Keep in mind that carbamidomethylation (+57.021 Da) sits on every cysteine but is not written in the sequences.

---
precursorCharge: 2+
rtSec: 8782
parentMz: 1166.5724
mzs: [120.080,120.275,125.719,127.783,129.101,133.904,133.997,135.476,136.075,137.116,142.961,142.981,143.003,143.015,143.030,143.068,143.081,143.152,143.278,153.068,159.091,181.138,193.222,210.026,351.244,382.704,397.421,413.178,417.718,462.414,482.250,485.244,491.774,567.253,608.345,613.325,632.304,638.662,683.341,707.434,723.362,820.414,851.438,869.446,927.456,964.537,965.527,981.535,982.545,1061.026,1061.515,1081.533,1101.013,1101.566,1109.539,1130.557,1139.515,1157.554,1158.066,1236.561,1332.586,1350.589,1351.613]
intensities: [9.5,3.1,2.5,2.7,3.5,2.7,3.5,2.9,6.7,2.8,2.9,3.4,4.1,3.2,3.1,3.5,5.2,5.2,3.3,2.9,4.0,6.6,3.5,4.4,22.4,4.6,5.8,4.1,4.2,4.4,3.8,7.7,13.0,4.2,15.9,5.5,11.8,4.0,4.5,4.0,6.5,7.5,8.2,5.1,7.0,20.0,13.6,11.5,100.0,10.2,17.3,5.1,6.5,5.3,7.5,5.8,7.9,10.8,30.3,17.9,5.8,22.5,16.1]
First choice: NPPGFAFVEFEDPR(+6.02)DAADAVR(+6.02)
ID confidence: fairly confident, 90%
From protein: Serine/arginine-rich splicing factor 3 (SRSF3, P84103)
Location: 44-64
Taxon: Homo sapiens
Precursor neutral mass: 2331.130 Da
Annotation:
- y1, 181.138
- y3, 351.244
- y6, 608.345
- y7, 723.362
- y9, 982.545
- y19^2+, 1061.026
- y20^2+, 1109.539
- b12, 1350.589
- y9-H2O, 964.537
- y9-NH3, 965.527
- b6-NH3, 567.253
- b12-H2O, 1332.586
- precursor-H2O^2+, 1157.554
- precursor-NH3^2+, 1158.066
- int AA, 143.081
- int PR(+6.02)DAAD, 632.304
- F immonium, 120.080

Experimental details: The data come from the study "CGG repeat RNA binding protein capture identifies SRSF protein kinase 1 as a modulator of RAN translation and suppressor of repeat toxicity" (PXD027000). The analysed material came from Homo sapiens. Sample conditions: strain: HEK293T; material: cells; extract: FLAG pull-down of PP7-tagged RNA. Digestion enzyme: trypsin. Instrument and fragmentation method: Orbitrap Fusion, HCD.